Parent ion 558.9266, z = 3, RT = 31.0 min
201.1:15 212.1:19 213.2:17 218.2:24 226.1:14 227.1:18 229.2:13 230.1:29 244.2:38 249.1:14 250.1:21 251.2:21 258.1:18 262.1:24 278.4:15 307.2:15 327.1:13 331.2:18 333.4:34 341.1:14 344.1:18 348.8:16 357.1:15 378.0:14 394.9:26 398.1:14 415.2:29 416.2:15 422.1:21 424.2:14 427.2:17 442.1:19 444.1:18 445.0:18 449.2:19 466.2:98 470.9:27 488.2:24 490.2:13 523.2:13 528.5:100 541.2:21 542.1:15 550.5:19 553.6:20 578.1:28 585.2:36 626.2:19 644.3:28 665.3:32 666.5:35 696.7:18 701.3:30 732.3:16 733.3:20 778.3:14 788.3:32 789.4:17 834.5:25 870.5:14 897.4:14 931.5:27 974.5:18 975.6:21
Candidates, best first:
1. DNNYLDDEHEVIAK	99%
PTMs: none
Formula: C71H107N19O28
Precursor error: +2.8 ppm
Intensity explained: 24%
Bond coverage: 7 of 13
Source protein: Spore coat protein E (cotE, P14016)
Protein positions: 93-106
Peak identities:
201.1 15 y2-NH3
212.1 19 b2-H2O
213.2 17 unassigned
218.2 24 y2
226.1 14 unassigned
227.1 18 unassigned
229.2 13 unassigned
230.1 29 b2
244.2 38 unassigned
249.1 14 unassigned
250.1 21 unassigned
251.2 21 unassigned
258.1 18 unassigned
262.1 24 unassigned
278.4 15 unassigned
307.2 15 unassigned
327.1 13 b3-NH3
331.2 18 y3
333.4 34 unassigned
341.1 14 unassigned
344.1 18 b3
348.8 16 unassigned
357.1 15 unassigned
378.0 14 unassigned
394.9 26 unassigned
398.1 14 unassigned
415.2 29 unassigned
416.2 15 unassigned
422.1 21 unassigned
424.2 14 unassigned
427.2 17 unassigned
442.1 19 unassigned
444.1 18 unassigned
445.0 18 unassigned
449.2 19 unassigned
466.2 98 unassigned
470.9 27 y8 2+
488.2 24 unassigned
490.2 13 b8 2+ or b4-NH3
523.2 13 unassigned
528.5 100 y9 2+
541.2 21 unassigned
542.1 15 unassigned
550.5 19 unassigned
553.6 20 unassigned
578.1 28 unassigned
585.2 36 y10 2+
626.2 19 unassigned
644.3 28 unassigned
665.3 32 unassigned
666.5 35 y11 2+
696.7 18 unassigned
701.3 30 unassigned
732.3 16 unassigned
733.3 20 unassigned
778.3 14 unassigned
788.3 32 unassigned
789.4 17 unassigned
834.5 25 unassigned
870.5 14 unassigned
897.4 14 unassigned
931.5 27 unassigned
974.5 18 unassigned
975.6 21 unassigned

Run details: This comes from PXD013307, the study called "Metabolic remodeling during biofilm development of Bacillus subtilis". The biological source of the sample is Bacillus subtilis subsp. subtilis NCIB 3610 = ATCC 6051 = DSM 10. Recorded for this sample: strain: NCIB 3610; material: pellicle biofilm cells; time: 32 h. Protein cleavage by trypsin. MS2 fragmentation method: HCD. Low-resolution MS/MS; allow 0.5 m/z on fragment masses.